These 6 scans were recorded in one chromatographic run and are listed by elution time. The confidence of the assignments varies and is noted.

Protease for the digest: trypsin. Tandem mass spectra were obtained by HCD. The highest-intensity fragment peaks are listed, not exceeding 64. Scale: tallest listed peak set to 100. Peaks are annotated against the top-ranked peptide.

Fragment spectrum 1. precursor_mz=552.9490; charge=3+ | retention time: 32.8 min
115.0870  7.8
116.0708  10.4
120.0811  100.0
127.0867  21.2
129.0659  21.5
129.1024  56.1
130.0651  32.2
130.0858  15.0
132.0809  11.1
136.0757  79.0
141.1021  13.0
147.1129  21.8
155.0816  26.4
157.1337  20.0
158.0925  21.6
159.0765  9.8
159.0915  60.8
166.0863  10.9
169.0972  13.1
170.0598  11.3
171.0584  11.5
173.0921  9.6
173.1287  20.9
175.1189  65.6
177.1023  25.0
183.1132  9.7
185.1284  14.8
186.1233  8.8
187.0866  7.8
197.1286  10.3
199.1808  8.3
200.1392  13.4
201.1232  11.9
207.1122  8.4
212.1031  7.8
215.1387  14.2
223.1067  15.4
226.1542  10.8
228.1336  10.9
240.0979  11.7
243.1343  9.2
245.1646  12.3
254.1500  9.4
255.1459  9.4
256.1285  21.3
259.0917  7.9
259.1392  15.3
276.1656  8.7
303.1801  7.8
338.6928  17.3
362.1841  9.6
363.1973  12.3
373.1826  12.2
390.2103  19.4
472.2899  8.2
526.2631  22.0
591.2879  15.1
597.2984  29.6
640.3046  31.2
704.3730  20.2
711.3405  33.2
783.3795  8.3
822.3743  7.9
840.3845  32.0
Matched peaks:
ion	m/z
y(1)+	175.1189
y(2)+	276.1656
y(3)+	390.2103
y(5)+	640.3046
y(6)+	711.3405
y(7)+	840.3845
b(5)+	591.2879
b(6)+	704.3730
y(1)-NH3+	158.0925
y(2)-NH3+	259.1392
y(3)-NH3+	373.1826
y(7)-H2O+	822.3743
immonium F	120.0811
immonium Y	136.0757
Sequence: (cam)-GFSKNILEASYNTR
Est. probability: 0.55
Other contenders: GFSK(cam)NILEASYNTR, probability 0.15
Too few site-determining ions to place the modification firmly.

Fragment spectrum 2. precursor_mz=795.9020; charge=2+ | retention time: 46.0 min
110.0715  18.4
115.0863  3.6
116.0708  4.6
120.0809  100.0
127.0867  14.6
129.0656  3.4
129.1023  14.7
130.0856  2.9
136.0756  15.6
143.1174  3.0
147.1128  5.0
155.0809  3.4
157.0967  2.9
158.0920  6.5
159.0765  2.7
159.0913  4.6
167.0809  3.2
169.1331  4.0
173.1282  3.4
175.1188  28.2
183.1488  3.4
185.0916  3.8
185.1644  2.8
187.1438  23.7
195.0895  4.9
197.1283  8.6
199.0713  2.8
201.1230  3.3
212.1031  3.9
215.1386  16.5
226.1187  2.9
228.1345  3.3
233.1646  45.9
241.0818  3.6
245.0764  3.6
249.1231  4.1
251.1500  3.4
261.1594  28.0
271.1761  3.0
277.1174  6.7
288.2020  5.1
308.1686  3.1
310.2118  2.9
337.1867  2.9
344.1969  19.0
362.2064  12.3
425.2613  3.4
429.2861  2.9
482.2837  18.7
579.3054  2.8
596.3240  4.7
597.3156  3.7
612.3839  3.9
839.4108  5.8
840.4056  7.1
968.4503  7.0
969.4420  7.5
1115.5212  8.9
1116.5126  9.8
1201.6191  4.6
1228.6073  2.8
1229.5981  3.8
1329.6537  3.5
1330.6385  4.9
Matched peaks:
ion	m/z
y(1)+	175.1188
y(2)+	288.2020
y(3)+	425.2613
y(4)+	482.2837
y(5)+	597.3156
y(7)+	840.4056
y(8)+	969.4420
y(9)+	1116.5126
y(10)+	1229.5981
y(11)+	1330.6385
b(2)+	261.1594
b(3)+	362.2064
y(1)-NH3+	158.0920
y(2)-NH3+	271.1761
b(3)-H2O+	344.1969
a(2)+	233.1646
LT-CO internal	187.1438
GH internal	195.0895
LT-H2O internal	197.1283
LT internal	215.1386
EN(deam) internal	245.0764
FE-CO internal	249.1231
HI internal	251.1500
FE internal	277.1174
immonium H	110.0715
immonium F	120.0809
Sequence: FLTLFENEN(deam)GHIR
Est. probability: 0.35
Other contenders: FLTLFENENGHIR via the M+1 peak, probability 0.25; FLTLFEN(deam)ENGHIR, probability 0.25

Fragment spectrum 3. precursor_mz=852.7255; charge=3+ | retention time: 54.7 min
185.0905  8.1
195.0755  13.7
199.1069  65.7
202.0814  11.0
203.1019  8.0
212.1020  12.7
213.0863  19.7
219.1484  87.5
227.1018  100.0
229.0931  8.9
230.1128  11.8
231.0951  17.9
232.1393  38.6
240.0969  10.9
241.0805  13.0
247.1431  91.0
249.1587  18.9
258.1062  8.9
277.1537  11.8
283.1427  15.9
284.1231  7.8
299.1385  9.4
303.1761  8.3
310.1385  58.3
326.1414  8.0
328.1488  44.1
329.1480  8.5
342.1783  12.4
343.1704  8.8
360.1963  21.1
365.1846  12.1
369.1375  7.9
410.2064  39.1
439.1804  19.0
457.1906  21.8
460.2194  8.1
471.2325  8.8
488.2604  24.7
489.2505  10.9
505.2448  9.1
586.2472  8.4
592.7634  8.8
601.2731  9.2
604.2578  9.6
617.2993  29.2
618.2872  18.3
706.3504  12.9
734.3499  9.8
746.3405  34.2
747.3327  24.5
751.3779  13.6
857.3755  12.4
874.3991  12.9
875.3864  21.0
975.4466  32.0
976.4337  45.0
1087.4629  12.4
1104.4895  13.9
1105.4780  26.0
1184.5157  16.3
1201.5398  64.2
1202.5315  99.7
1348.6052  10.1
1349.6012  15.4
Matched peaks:
ion	m/z
y(2)+	232.1393
y(3)+	360.1963
y(4)+	488.2604
y(5)+	617.2993
y(6)+	746.3405
y(7)+	874.3991
y(8)+	975.4466
y(9)+	1104.4895
y(10)+	1201.5398
y(10)++	601.2731
y(11)+	1348.6052
b(2)+	247.1431
b(3)+	410.2064
b(7)+	751.3779
y(3)-NH3+	343.1704
y(4)-NH3+	471.2325
y(7)-NH3+	857.3755
y(9)-NH3+	1087.4629
y(10)-NH3+	1184.5157
y(10)-NH3++	592.7634
b(7)-NH3+	734.3499
a(2)+	219.1484
PE-CO internal	199.1069
ET-CO internal	203.1019
NP internal	212.1020
ET-H2O internal	213.0863
PE internal	227.1018
GGN internal	229.0931
TQ internal	230.1128
ET internal	231.0951
QE-H2O internal	240.0969
YL-CO internal	249.1587
QE internal	258.1062
YL internal	277.1537
PET-H2O internal	310.1385
PET internal	328.1488
LGGN internal	342.1783
PETE internal	457.1906
PETEF internal	604.2578
y(11)+ iso1	1349.6012
Sequence: VFYLGGNPETEFPETQEEQQGR via the M+1 peak
Est. probability: 0.40
Other contenders: VFYLGGNPETEFPETQ(deam)EEQQGR, probability 0.40

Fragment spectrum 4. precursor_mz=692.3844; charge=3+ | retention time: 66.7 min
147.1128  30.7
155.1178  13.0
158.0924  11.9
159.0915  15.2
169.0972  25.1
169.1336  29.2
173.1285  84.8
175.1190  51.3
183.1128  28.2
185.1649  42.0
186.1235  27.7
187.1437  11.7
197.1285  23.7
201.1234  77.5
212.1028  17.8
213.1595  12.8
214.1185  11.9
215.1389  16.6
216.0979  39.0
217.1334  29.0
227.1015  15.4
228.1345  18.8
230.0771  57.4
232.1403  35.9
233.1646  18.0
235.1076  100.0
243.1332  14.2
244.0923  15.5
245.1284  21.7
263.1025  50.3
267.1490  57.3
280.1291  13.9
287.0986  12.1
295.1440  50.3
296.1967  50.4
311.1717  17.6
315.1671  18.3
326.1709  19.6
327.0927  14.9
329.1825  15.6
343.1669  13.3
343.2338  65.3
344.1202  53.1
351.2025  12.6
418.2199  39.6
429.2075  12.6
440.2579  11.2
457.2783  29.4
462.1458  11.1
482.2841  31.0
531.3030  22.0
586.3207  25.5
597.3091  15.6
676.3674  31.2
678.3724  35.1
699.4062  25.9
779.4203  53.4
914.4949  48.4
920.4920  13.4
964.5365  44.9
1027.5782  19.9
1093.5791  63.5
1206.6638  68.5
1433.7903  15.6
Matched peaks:
ion	m/z
y(1)+	175.1190
y(2)+	232.1403
y(3)+	418.2199
y(4)+	531.3030
y(5)+	678.3724
y(6)+	779.4203
y(7)+	964.5365
y(8)+	1093.5791
y(9)+	1206.6638
y(12)+	1433.7903
b(2)+	201.1234
y(1)-NH3+	158.0924
b(2)-H2O+	183.1128
b(3)-H2O+	296.1967
a(2)+	173.1285
GGI internal	228.1345
DGG internal	230.0771
NDG internal	287.0986
NDGG internal	344.1202
immonium W	159.0915
Sequence: LSLVNDGGIIEK(cam)TFLWGR
Est. probability: 0.75
Other contenders: -

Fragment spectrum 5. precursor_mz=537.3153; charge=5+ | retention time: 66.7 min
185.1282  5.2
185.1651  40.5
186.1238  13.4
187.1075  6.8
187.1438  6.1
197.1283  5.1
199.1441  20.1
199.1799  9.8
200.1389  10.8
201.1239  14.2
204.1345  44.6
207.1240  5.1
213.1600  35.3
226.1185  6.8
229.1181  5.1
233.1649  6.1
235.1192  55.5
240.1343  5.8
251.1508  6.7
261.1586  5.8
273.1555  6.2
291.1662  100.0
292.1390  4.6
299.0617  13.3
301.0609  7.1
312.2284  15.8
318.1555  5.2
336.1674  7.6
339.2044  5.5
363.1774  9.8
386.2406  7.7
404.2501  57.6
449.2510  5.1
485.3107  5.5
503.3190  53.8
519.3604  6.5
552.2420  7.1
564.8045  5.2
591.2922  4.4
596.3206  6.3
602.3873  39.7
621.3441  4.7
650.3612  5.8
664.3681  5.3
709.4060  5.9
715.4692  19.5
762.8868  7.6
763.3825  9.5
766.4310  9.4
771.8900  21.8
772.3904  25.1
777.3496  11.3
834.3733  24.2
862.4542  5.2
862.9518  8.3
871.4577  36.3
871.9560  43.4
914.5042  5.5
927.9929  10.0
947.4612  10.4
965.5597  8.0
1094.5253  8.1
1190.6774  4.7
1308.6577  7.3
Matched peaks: no ion series assigned
Sequence: no confident match

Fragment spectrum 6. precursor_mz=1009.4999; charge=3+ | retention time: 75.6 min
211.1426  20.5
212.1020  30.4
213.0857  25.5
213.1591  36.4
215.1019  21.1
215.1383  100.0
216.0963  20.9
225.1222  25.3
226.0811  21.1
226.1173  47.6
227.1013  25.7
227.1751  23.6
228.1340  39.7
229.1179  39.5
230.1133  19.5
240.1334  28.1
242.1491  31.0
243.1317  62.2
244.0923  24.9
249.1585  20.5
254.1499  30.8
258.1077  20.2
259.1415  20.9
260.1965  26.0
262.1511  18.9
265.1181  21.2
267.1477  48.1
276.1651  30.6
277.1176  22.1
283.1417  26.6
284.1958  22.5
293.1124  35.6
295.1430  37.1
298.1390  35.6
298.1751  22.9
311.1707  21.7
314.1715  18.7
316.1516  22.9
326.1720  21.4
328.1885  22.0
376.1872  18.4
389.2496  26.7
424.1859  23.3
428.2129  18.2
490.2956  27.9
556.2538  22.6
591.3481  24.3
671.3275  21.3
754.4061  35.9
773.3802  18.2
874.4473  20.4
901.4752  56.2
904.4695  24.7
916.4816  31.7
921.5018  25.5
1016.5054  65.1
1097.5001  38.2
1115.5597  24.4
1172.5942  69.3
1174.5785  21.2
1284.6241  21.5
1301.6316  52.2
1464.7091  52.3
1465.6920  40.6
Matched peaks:
ion	m/z
y(2)+	276.1651
y(3)+	389.2496
y(4)+	490.2956
y(5)+	591.3481
y(6)+	754.4061
y(7)+	901.4752
y(8)+	1016.5054
y(9)+	1115.5597
y(10)+	1172.5942
y(11)+	1301.6316
y(12)+	1464.7091
b(2)+	215.1383
y(2)-NH3+	259.1415
y(11)-NH3+	1284.6241
b(7)-H2O+	671.3275
IDS-H2O internal	298.1390
IDS internal	316.1516
Sequence: TLSSTAQTTIEIDSLYEGVDFYTTITR via the M+1 peak
Est. probability: 0.85
Other contenders: -